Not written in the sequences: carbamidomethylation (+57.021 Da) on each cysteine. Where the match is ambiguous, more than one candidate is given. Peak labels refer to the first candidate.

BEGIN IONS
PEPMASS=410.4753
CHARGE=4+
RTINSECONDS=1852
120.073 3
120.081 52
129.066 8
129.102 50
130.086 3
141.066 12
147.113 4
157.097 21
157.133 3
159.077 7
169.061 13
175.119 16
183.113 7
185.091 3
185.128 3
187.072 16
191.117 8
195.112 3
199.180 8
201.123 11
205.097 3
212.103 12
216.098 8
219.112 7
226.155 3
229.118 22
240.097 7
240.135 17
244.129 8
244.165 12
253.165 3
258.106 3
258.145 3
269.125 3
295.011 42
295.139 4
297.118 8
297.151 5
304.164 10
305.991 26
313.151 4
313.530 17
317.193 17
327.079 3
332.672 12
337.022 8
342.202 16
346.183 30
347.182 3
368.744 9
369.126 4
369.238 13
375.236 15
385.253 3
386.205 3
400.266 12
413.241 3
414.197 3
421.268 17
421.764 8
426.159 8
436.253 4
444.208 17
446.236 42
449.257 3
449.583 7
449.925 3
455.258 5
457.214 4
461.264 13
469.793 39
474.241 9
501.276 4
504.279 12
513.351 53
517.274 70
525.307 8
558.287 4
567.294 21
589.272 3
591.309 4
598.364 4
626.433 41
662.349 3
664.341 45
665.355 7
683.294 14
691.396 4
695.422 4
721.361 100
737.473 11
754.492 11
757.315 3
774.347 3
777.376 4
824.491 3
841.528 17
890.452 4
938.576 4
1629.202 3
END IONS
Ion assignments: 147.113 y1 +K | 244.165 y2 +P | 400.266 y3 +R | 513.351 y4 +L | 626.433 y5 +L | 754.492 y6 +Q | 841.528 y7 +S | 421.268 y7++ | 938.576 y8 +P | 469.793 y8++ | 313.530 y8+++ | 598.364 y10++ +KE | 691.396 y12++ +GE | 461.264 y12+++ | 187.072 b2 +EG | 258.106 b3 +A | 129.102 y1-H2O | 130.086 y1-NH3 | 226.155 y2-H2O | 737.473 y6-NH3 | 369.238 y6-NH3++ | 824.491 y7-NH3 | 525.307 y9-H2O++ | 169.061 b2-H2O | 240.097 b3-H2O | 297.118 b4-H2O | 426.159 b5-H2O | 683.294 b7-H2O | 159.077 a2 | 295.139 int. PSQ-H2O | 313.151 int. PSQ | 386.205 int. AGEK | 444.208 int. GEKE | 695.422 int. PSQLLR
Suggested sequence: EGAGEKEPSQLLRPK
Confidence in the match: 0.99
Mods: none
Precursor error: -1.0 ppm
Intensity explained: 35%
Bonds covered: 11 of 14
Source protein: SH2 domain-containing protein 2A (SH2D2A, Q9NP31)
Stretches of unproven order: E1-G2, G4-E5, K6-E7

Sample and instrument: The sample analysed here came from Homo sapiens. Enzyme used for proteolysis: trypsin. Fragmentation used: HCD.